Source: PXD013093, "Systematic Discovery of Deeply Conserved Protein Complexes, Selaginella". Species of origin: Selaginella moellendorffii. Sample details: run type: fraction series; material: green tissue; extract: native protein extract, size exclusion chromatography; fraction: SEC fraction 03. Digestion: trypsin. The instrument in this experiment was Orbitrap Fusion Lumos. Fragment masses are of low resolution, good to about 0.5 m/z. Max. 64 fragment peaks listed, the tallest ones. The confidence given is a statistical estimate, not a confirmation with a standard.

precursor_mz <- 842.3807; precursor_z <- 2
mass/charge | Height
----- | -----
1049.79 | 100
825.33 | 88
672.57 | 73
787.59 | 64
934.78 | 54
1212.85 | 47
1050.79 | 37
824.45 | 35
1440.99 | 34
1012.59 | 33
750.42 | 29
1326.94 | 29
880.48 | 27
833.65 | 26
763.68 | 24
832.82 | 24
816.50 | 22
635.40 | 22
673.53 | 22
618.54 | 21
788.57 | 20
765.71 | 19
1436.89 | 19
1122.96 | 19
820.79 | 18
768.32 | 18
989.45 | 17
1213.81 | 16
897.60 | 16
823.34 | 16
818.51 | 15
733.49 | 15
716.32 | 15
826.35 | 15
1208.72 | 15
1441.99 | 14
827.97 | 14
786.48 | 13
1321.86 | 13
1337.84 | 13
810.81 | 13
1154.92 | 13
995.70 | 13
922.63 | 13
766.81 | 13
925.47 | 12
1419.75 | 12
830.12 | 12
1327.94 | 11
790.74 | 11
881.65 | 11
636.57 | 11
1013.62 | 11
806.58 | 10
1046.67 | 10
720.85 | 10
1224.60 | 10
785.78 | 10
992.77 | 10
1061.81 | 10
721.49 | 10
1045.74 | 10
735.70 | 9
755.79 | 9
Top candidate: NENNYDFDPLDVTK [confident, 99%]
PTMs: none | Theoretical neutral mass: 1682.7424 Da | Precursor mass error: +2.6 ppm | Matched intensity: 57% | Cleavages seen: 10 of 13 | Neutral mass: 1682.747 Da | Stretches of unproven order: P9-D11, T13-K14
Peak labels: 1049.79 [y9]; 672.57 [y6]; 787.59 [y7]; 934.78 [y8]; 1212.85 [y10]; 1050.79 [y9 13C]; 1440.99 [y12]; 1012.59 [b8]; 750.42 [b6]; 1326.94 [y11]; 880.48 [b7-17]; 833.65 [prec-18^2]; 635.40 [b5]; 673.53 [y6 13C]; 618.54 [b5-17]; 788.57 [y7 13C]; 1436.89 [b12]; 1213.81 [y10 13C]; 897.60 [b7]; 733.49 [b6-17]; 1441.99 [y12 13C]; 1337.84 [b11]; 1419.75 [b12-17]; 1327.94 [y11 13C]; 881.65 [b7-17 13C]; 636.57 [b5 13C]; 1013.62 [b8 13C]; 785.78 [y13^2]